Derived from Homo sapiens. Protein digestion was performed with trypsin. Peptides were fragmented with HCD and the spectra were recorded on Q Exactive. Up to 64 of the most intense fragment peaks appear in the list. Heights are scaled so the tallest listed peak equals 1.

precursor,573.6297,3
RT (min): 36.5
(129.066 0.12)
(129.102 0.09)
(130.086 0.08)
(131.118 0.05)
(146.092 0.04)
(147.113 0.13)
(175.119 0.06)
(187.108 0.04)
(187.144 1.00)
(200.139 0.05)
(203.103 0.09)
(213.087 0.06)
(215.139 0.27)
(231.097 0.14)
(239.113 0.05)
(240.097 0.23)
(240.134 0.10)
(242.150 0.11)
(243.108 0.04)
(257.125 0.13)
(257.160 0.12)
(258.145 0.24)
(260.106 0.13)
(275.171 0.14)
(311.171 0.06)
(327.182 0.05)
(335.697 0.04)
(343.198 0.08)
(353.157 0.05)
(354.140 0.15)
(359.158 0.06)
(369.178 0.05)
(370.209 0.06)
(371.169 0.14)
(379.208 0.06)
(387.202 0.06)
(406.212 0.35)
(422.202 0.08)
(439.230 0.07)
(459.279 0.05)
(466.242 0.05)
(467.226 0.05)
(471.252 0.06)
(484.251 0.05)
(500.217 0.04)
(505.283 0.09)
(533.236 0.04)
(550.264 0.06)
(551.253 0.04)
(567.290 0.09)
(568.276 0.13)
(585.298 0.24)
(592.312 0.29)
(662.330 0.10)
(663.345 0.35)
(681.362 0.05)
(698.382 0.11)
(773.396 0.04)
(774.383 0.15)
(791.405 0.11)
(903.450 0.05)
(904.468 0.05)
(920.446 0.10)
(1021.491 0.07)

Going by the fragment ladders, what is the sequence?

Precursor m/z 573.6297, charge 3+, neutral mass 1717.867 Da.

y ladder, starting at 19.018 for water plus a proton, read from the C-terminus:
y1 147.113: +128.095 = K
y2 275.171: +128.058 = Q
y3 406.212: +131.041 = M
y4 505.283: +99.071 = V
y5 592.312: +87.029 = S
y6 663.345: +71.033 = A
y7 791.405: +128.060 = Q
y8 920.446: +129.041 = E
y9 1021.491: +101.045 = T
From the last y ion to the intact peptide (MH+): 697.38 = an unread stretch

Here is the b series, read from the N-terminus and starting from a proton (1.007):
b2 215.139: +214.132 = tentatively L/I + T, order unknown
b3 343.198: +128.059 = Q
b4 471.252: +128.054 = Q
b5 585.298: +114.046 = N
b6 698.382: +113.084 = L/I

From these steps alone: [gap 214.132]QQNLTEQASVMQK. L is written for L/I.

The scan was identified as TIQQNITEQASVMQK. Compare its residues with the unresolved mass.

TI accounts for the 214.132 gap (calc. 214.132).
The peptide's calculated mass is 1717.867 Da.

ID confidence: very high
Peaks accounted for:
147.113: y1
275.171: y2
406.212: y3
505.283: y4
592.312: y5
663.345: y6
791.405: y7
920.446: y8
1021.491: y9
215.139: b2
343.198: b3
471.252: b4
585.298: b5
698.382: b6
129.102: y1-H2O
130.086: y1-NH3
257.160: y2-H2O
258.145: y2-NH3
773.396: y7-H2O
774.383: y7-NH3
387.202: y7-H2O++
567.290: b5-H2O
568.276: b5-NH3
681.362: b6-NH3
187.144: a2
187.108: int(SV)
203.103: int(TE-CO)
213.087: int(TE-H2O)
231.097: int(TE)
242.150: int(IQ)
243.108: int(QN)
257.125: int(QQ)
260.106: int(MQ)
359.158: int(TEQ)
370.209: int(IQQ)
371.169: int(QQN)
484.251: int(IQQN)